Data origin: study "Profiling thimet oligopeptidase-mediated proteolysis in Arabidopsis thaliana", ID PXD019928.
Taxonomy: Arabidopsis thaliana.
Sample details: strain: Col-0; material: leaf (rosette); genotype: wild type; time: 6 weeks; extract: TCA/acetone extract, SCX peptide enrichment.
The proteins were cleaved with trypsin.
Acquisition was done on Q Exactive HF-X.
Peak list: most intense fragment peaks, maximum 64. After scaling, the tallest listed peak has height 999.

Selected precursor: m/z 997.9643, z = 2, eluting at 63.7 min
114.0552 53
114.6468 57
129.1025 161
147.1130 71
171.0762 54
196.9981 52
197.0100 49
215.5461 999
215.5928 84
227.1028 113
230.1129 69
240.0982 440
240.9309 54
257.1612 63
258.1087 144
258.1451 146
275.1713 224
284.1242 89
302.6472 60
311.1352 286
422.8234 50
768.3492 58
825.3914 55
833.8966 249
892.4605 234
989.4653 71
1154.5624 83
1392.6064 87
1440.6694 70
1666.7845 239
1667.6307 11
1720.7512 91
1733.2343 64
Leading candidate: (+42.01)-AGSAPEGTQFDARQFDQK
Certainty: 99%
Modified residues: acetylation on the N-terminus | Formula: C85H127N25O31 | Calculated mass: 1993.9130 Da | Precursor error: +0.5 ppm | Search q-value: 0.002 | Neutral mass: 1993.914 Da
Ions assigned: y1+ +K at 147.1130, y2+ +Q at 275.1713, y7+ at 892.4605, y9+ +FD at 1154.5624, y14+ at 1666.7845, y14++ at 833.8966, b1+ +(+42.01)-A at 114.0552, b2+ +G at 171.0762, b3+ +S at 258.1087, b16+ at 1720.7512, y1-H2O+ at 129.1025, y2-H2O+ at 257.1612, y2-NH3+ at 258.1451, b3-H2O+ at 240.0982, b4-H2O+ at 311.1352, a3+ at 230.1129, internal PE at 227.1028, internal PEG at 284.1242